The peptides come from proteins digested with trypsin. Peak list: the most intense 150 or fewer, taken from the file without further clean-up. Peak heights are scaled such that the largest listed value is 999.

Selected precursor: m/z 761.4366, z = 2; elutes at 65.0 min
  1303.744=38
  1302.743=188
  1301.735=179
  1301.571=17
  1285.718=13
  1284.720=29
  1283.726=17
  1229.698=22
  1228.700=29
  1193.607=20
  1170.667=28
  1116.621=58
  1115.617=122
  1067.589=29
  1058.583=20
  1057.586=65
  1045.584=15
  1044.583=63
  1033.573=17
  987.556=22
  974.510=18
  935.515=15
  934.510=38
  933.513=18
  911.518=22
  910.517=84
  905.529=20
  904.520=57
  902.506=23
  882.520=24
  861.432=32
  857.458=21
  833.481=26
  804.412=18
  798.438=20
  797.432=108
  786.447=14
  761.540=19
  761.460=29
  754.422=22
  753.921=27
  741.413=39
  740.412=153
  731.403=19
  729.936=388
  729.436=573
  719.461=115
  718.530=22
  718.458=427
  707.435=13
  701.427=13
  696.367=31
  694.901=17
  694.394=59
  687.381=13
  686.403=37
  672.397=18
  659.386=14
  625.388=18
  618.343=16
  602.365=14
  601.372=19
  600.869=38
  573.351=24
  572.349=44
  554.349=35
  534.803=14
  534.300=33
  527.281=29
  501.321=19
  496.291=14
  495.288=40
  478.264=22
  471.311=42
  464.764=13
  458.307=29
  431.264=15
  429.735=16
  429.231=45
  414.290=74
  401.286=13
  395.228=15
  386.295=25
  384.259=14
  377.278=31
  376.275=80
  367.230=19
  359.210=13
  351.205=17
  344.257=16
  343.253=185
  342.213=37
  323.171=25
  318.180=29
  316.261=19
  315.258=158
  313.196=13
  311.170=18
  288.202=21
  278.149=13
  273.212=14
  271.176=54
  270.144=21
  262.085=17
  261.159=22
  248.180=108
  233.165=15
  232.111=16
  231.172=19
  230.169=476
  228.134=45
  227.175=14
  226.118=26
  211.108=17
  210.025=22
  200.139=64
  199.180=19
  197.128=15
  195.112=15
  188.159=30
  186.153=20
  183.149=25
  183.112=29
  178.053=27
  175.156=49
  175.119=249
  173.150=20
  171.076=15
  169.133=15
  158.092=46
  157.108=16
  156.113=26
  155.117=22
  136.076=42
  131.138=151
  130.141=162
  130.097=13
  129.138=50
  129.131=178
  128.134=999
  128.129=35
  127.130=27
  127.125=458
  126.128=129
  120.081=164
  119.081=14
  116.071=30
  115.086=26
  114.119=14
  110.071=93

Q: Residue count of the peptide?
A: 12 amino acid residues.

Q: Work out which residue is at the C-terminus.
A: R, that is, arginine.

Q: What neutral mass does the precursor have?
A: By the relation M = (m/z − 1.00728) × 2, M is 1520.859 Da.

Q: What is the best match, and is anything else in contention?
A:
- [TMT6plex]-LAGM[Oxidation]ADGLFLLR, firm

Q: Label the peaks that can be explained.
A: imm. F (120.081), reporter (126.128), reporter (127.125), reporter (127.130), reporter (128.129), reporter (128.134), reporter (129.131), reporter (129.138), reporter (130.141), reporter (131.138), y1-18 (157.108), y1-17 (158.092), y1 (175.119), cleaved tag (230.169), cleaved tag iso1 (231.172), y2-17 (271.176), y2 (288.202), a1 (315.258), a1 iso1 (316.261), int GLF (318.180), b1 (343.253), b1 iso1 (344.257), y3-17 (384.259), a2 (386.295), y3 (401.286), b2 (414.290), int GLFL (431.264), b3 (471.311), b4-64 (554.349), b4 (618.343), b5-64 (625.388), y6-17 (701.427), y6 (718.458), y6 iso1 (719.461), p-64(2+) (729.436), p-64(2+) iso1 (729.936), b6-64 (740.412), b6-64 iso1 (741.413), b7-64 (797.432), b7-64 iso1 (798.438), b6 (804.412), y7 (833.481), b7 (861.432), y8 (904.520), y8 iso1 (905.529), b8-64 (910.517), b8-64 iso1 (911.518), b8 (974.510), y9-64 (987.556), y10-64 (1044.583), y10-64 iso1 (1045.584), b9-64 (1057.586), b9-64 iso1 (1058.583), y11-64 (1115.617), y11-64 iso1 (1116.621), b10-64 (1170.667)